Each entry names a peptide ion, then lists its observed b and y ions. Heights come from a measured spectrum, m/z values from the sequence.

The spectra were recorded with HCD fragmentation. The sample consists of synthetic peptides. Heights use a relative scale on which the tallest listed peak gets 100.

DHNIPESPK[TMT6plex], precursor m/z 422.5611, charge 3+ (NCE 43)
237.168	38	y2++
253.093	85	b2
367.136	100	b3
376.276	90	y1
473.328	58	y2
480.220	31	b4
560.361	7	y3
577.273	2	b5
689.403	2	y4

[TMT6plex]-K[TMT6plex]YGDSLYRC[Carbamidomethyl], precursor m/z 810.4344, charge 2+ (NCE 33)
179.048	12	y1
335.150	4	y2
461.774	15	b4++
498.213	4	y3
505.290	8	b5++
561.832	14	b6++
587.428	23	b1
611.297	3	y4
643.363	17	b7++
698.329	100	y5
721.414	47	b8++
807.513	3	b3
870.377	6	y7
922.540	87	b4
1009.572	3	b5
1033.441	14	y8
1122.656	4	b6
1285.719	5	b7

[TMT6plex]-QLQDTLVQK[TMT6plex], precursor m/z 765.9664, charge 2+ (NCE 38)
358.229	100	b1
376.276	51	y1
471.313	38	b2
504.334	62	y2
599.371	21	b3
603.403	35	y3
714.398	64	b4
716.487	15	y4
815.446	34	b5
817.534	34	y5
928.530	35	b6
932.561	15	y6
1027.599	25	b7
1060.620	14	y7
1155.657	10	b8
1173.704	19	y8